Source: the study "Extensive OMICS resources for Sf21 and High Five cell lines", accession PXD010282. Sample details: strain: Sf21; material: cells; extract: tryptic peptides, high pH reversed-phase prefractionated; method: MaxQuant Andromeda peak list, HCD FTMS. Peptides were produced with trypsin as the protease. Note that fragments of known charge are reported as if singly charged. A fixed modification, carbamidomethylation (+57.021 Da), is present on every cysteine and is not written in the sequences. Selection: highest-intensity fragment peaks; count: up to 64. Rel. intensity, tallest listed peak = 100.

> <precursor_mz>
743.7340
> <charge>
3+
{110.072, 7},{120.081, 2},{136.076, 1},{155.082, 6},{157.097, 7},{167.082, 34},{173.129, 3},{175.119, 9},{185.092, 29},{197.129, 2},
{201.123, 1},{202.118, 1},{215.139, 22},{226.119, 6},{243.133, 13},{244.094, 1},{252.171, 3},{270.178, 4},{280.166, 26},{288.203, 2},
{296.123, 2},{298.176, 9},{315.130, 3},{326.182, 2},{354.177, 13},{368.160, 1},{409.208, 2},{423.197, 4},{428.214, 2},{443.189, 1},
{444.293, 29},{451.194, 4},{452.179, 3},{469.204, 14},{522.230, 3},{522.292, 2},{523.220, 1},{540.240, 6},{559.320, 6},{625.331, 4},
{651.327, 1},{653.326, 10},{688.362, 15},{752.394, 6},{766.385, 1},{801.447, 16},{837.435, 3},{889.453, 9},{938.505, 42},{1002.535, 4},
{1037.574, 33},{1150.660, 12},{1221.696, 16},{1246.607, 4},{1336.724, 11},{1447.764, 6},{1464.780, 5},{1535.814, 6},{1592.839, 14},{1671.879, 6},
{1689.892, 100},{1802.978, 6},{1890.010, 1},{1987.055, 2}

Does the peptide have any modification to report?
No, there is none to report.

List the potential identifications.
* LEPSLPGAQDAIVHIEDGVLR | 0.99

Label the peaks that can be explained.
110.072 = Imm-H, 155.082 = internal PG, 157.097 = internal GV, 167.082 = internal PS-H2O, 173.129 = internal SL-CO, 175.119 = y1, 185.092 = internal PS, 201.123 = internal SL, 215.139 = a2, 226.119 = internal PGA, 243.133 = b2, 244.094 = internal QD, 280.166 = y5^2, 288.203 = y2, 298.176 = internal PSL, 315.130 = internal AQD, 354.177 = internal PGAQ, 409.208 = b4-H2O, 428.214 = internal QDAI, 444.293 = y4, 469.204 = internal PGAQD, 522.292 = b5-H2O, 540.240 = internal PGAQDA, 559.320 = y5, 688.362 = y6, 801.447 = y7, 938.505 = y8, 1037.574 = y9, 1150.660 = y10, 1221.696 = y11, 1336.724 = y12, 1447.764 = y13-NH3, 1464.780 = y13, 1535.814 = y14, 1592.839 = y15, 1671.879 = y16-H2O, 1689.892 = y16, 1802.978 = y17, 1890.010 = y18, 1987.055 = y19

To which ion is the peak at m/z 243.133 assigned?
The ion b2 gives the peak at m/z 243.133; it corresponds to the first 2 residues (LE), charge 1+.

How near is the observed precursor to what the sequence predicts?
Since the calculated m/z is 743.7340, the error works out to 0.0 ppm.

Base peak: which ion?
You are looking at y16 at m/z 1689.892, which corresponds to the last 16 residues (PGAQDAIVHIEDGVLR), charge 1+.

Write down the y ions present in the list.
y1, y2, y4, y5, y6, y7, y8, y9, y10, y11, y12, y13, y14, y15, y16, y17, y18 and y19.